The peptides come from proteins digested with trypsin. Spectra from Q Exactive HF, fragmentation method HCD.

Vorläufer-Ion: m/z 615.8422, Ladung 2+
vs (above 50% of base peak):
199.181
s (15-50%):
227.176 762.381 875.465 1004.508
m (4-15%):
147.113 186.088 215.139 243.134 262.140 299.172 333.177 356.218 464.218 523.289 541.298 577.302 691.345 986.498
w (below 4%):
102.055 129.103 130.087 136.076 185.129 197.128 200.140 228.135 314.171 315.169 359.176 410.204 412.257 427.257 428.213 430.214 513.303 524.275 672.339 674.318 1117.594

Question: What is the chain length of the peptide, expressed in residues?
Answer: It contains 11 residues.

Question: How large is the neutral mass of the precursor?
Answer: 1229.670 Da, calculated as (m/z − 1.00728) × 2.

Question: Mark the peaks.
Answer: 199.181 [a2]; 1004.508 [y9]; 227.176 [b2]; 762.381 [y7]; 875.465 [y8]; 464.218 [y4]; 356.218 [b3]; 333.177 [y3]; 215.139 [int. IE-CO]; 691.345 [y6]; 243.134 [int. IE]; 299.172 [int. LAN]; 986.498 [y9-H2O]; 577.302 [y5]; 262.140 [y2]; 147.113 [y1]; 186.088 [int. AN]; 428.213 [int. ELAN]; 129.103 [y1-H2O]; 1117.594 [y10]; 228.135 [int. NL]; 430.214 [int. ANLM]; 130.087 [y1-NH3]; 102.055 [imm(E)]; 674.318 [y6-NH3]; 314.171 [int. ELA]; 412.257 [int. LANL]; 359.176 [int. NLM]; 427.257 [int. IELA]; 200.140 [int. NL-CO]; 315.169 [y3-H2O]; 185.129 [int. LA]

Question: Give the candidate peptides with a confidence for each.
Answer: LIELANLMADK [99%]

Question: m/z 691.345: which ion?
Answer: The peak at m/z 691.345 is assigned to y6, which represents the last 6 residues (NLMADK), charge 1+.